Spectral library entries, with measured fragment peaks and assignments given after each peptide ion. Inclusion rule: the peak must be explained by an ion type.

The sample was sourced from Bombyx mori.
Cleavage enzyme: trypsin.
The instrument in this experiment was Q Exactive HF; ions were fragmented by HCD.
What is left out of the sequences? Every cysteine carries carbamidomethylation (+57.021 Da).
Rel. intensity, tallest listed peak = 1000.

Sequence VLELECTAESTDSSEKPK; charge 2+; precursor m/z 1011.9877
<pre>
129.102:959 <y(1)-H2O>
130.086:160 <y(1)-NH3>
133.043:178 <immonium C(cam)>
147.113:273 <y(1)>
185.165:777 <a(2)>
213.160:926 <b(2)>
215.139:209 <int LE-CO>
226.155:146 <y(2)-H2O>
243.135:444 <int LE>
244.166:672 <y(2)>
342.203:1000 <b(3)>
372.177:148 <int ELE>
372.261:246 <y(3)>
455.287:196 <b(4)>
485.263:139 <int LELE>
584.331:158 <b(5)>
675.370:338 <y(6)>
790.397:162 <y(7)>
841.389:163 <y(15)++>
891.447:225 <y(8)>
905.904:186 <y(16)++>
962.452:141 <y(17)++>
978.477:696 <y(9)>
1002.983:161 <p-H2O++>
1089.509:166 <y(10)-H2O>
1107.520:568 <y(10)>
1178.557:664 <y(11)>
1279.604:677 <y(12)>
1422.610:129 <y(13)-NH3>
1439.636:958 <y(13)>
1550.670:160 <y(14)-H2O>
1568.679:657 <y(14)>
1681.768:296 <y(15)>
1810.815:132 <y(16)>
</pre>
Estimated confidence: 99%

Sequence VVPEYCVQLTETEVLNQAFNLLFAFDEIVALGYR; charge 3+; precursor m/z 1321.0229
<pre>
120.081:403 <immonium F>
136.076:272 <immonium Y>
171.149:129 <a(2)>
175.119:446 <y(1)>
227.103:168 <int PE>
243.109:123 <int NQ>
390.166:137 <int PEY>
395.204:839 <y(3)>
508.289:265 <y(4)>
579.326:630 <y(5)>
649.262:190 <int PEYCV>
678.394:331 <y(6)>
748.336:120 <b(6)>
777.322:216 <int PEYCVQ>
791.478:140 <y(7)>
847.398:187 <b(7)>
920.528:182 <y(8)>
975.461:160 <b(8)>
1035.550:361 <y(9)>
1088.547:268 <b(9)>
1182.616:681 <y(10)>
1253.657:892 <y(11)>
1400.726:1000 <y(12)>
1513.809:539 <y(13)>
1626.901:163 <y(14)>
1740.936:192 <y(15)>
1888.009:190 <y(16)>
</pre>
Estimated confidence: 99%

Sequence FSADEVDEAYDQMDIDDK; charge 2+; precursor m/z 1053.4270
<pre>
120.081:809 <immonium F>
129.103:429 <y(1)-H2O>
130.087:174 <y(1)-NH3>
136.076:813 <immonium Y>
147.113:257 <y(1)>
159.077:140 <int SA>
187.072:173 <int AD>
201.124:124 <int EV-CO>
207.114:286 <a(2)>
217.083:96 <int DE-CO>
217.098:355 <b(2)-H2O>
229.119:109 <int EV>
235.109:314 <b(2)>
244.094:113 <int DQ>
245.078:398 <int DE>
262.141:368 <y(2)>
274.105:213 <int SAD>
288.136:237 <b(3)-H2O>
316.115:315 <int ADE>
344.146:194 <int DEV>
377.168:529 <y(3)>
403.144:172 <int SADE>
421.173:309 <b(4)>
490.161:106 <int DQMD>
490.253:304 <y(4)>
522.223:97 <a(5)>
532.205:145 <b(5)-H2O>
550.216:240 <b(5)>
605.280:455 <y(5)>
621.292:95 <a(6)>
631.275:111 <b(6)-H2O>
649.286:205 <b(6)>
736.321:347 <y(6)>
764.310:131 <b(7)>
847.354:178 <y(7)-NH3>
864.381:308 <y(7)>
893.354:163 <b(8)>
964.388:154 <b(9)>
979.407:586 <y(8)>
1044.420:161 <p-H2O++>
1127.455:127 <b(10)>
1142.471:761 <y(9)>
1213.508:618 <y(10)>
1324.534:99 <y(11)-H2O>
1342.550:395 <y(11)>
1457.578:1000 <y(12)>
1556.647:370 <y(13)>
1685.688:113 <y(14)>
1800.717:91 <y(15)>
</pre>
Estimated confidence: 99%

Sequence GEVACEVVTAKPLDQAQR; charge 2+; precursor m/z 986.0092
<pre>
133.043:93 <immonium C(cam)>
175.119:303 <y(1)>
187.072:144 <b(2)>
286.140:223 <b(3)>
357.178:132 <b(4)>
361.120:109 <int ACE>
389.150:118 <int CEV>
460.187:124 <int EVAC>
502.275:391 <y(4)>
646.249:135 <b(6)>
745.319:162 <b(7)>
807.921:77 <y(14)++>
827.439:1000 <y(7)>
945.439:80 <b(9)>
955.537:355 <y(8)>
1026.574:366 <y(9)>
1127.621:728 <y(10)>
1226.688:620 <y(11)>
1325.759:276 <y(12)>
1454.807:156 <y(13)>
1614.831:159 <y(14)>
</pre>
Estimated confidence: 99%

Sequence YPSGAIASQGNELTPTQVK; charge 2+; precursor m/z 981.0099
<pre>
129.103:210 <y(1)-H2O>
130.086:90 <y(1)-NH3>
136.076:317 <immonium Y>
147.113:164 <y(1)>
185.092:92 <int PS>
216.099:74 <int SQ>
233.129:194 <a(2)>
242.114:88 <int PSG>
246.182:101 <y(2)>
261.124:142 <b(2)>
309.157:114 <int PTQ-H2O>
313.152:370 <int PSGA>
327.167:199 <int PTQ>
357.214:59 <y(3)-NH3>
374.241:79 <y(3)>
405.179:62 <b(4)>
426.236:293 <int PTQV>
448.220:201 <a(5)>
475.288:57 <y(4)>
476.215:242 <b(5)>
497.273:132 <int PSGAIA>
554.332:70 <y(5)-H2O>
561.305:254 <a(6)>
572.342:1000 <y(5)>
589.300:227 <b(6)>
632.344:65 <a(7)>
660.337:147 <b(7)>
673.390:297 <y(6)>
786.475:112 <y(7)>
875.428:85 <b(9)>
899.478:79 <y(18)++>
915.518:61 <y(8)>
972.499:156 <p-NH3++>
1029.567:62 <y(9)>
1086.583:291 <y(10)>
1175.536:85 <b(12)>
1197.620:79 <y(11)-NH3>
1214.643:118 <y(11)>
1288.623:93 <b(13)>
1301.674:413 <y(12)>
1355.694:68 <y(13)-NH3>
1371.658:74 <b(14)-H2O>
1372.710:550 <y(13)>
1389.668:155 <b(14)>
1485.794:166 <y(14)>
1613.852:61 <y(16)>
1700.887:126 <y(17)>
</pre>
Estimated confidence: 99%

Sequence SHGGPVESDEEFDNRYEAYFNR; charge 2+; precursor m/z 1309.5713
<pre>
120.081:61 <immonium F>
136.076:94 <immonium Y>
175.119:407 <y(1)>
225.099:312 <b(2)>
282.121:102 <b(3)>
339.142:108 <b(4)>
436.231:58 <y(3)>
535.264:93 <b(6)>
664.307:174 <b(7)>
670.333:269 <y(5)>
799.377:53 <y(6)>
866.367:363 <b(9)>
876.887:168 <y(13)++>
962.442:100 <y(7)>
977.918:101 <y(15)++>
978.417:136 <y(15)++ iso1>
995.407:97 <b(10)>
1124.450:96 <b(11)>
1140.498:53 <y(18)++>
1169.007:61 <y(19)++>
1169.514:95 <y(19)++ iso1>
1197.519:169 <y(20)++>
1215.560:200 <y(9)-NH3>
1232.585:627 <y(9)>
1300.557:303 <p-H2O++>
1301.058:1000 <p-NH3++>
1386.549:454 <b(13)>
1735.744:74 <y(13)-NH3>
1752.768:139 <y(13)>
1948.806:56 <b(17)>
</pre>
Estimated confidence: 99%